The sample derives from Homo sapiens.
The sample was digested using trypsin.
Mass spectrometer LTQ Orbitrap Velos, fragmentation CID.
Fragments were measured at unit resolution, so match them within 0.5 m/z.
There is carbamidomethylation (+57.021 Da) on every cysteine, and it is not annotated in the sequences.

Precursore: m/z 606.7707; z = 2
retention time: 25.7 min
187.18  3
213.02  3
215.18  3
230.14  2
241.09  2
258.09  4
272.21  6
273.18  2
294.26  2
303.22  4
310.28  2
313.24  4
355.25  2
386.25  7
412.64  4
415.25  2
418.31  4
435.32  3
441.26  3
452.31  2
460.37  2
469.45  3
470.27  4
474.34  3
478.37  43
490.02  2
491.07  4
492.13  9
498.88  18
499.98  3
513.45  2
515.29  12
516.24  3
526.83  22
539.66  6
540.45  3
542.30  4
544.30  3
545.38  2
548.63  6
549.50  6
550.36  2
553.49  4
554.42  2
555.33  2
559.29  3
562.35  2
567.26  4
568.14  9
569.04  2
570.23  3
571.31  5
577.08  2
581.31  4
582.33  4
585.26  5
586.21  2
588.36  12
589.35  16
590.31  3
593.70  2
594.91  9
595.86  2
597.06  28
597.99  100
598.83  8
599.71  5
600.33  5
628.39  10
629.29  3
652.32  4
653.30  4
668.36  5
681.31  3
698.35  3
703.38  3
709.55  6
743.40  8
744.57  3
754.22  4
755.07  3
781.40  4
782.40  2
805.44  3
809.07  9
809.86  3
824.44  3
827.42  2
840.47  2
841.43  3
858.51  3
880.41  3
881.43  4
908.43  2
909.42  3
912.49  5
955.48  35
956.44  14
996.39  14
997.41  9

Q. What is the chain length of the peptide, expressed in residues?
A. Length: 10 residues.

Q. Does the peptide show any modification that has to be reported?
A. None.

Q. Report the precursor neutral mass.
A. M = (m/z − 1.00728) × 2 = 1211.527 Da.

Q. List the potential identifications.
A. CPPDDIENPR (secure)

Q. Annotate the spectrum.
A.
597.99 p-H2O++
478.37 y8++
955.48 y8+
526.83 y9++
956.44 y8+ isotope
515.29 y4+
628.39 y5+
743.40 y6+
386.25 y3+
272.21 y2+
585.26 b5+
258.09 b2+
567.26 b5-H2O+
470.27 b4+
629.29 y5+ isotope
516.24 y4+ isotope
858.51 y7+
841.43 y7-NH3+
698.35 b6+
744.57 y6+ isotope
230.14 a2+
827.42 b7+
586.21 b5+ isotope
355.25 b3+

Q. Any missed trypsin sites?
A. Zero missed sites.

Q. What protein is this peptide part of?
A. Integrin beta-1 (ITGB1, P05556), residues 75 to 84.

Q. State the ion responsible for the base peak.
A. The peak at m/z 597.99 is p-H2O++: the whole peptide after loss of water.